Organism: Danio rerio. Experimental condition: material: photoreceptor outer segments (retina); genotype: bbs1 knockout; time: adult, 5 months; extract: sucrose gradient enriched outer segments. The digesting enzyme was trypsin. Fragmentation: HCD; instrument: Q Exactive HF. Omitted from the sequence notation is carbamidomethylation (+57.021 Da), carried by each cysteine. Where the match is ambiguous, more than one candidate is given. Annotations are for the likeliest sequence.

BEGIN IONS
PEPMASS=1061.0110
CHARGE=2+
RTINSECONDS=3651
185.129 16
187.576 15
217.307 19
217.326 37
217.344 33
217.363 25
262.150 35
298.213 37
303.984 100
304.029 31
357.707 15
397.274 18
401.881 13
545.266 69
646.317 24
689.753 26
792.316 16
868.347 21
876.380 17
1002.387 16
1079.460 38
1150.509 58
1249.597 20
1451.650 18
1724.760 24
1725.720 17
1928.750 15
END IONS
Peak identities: y(2) +SR = 262.150, y(5) +PAD = 545.266, y(6) +T = 646.317, y(10) = 1079.460, y(11) +A = 1150.509, y(12) +V = 1249.597, y(14) +DS = 1451.650, y(17) +SDA = 1724.760, b(2) +LA = 185.129, b(3) +L = 298.213, b(4) +V = 397.274
Peptide matches:
  LALVSDADSVASAM(ox)QTPADSR 99%
Formula: C86H145N25O35S; Calculated monoisotopic mass: 2120.0056 Da; Error: +0.9 ppm; Intensity explained: 46%; Source protein: CSC1-like protein 2 isoform X2 (tmem63ba, A0A2R8S024); Protein positions: 67-87; Precursor neutral mass: 2120.007 Da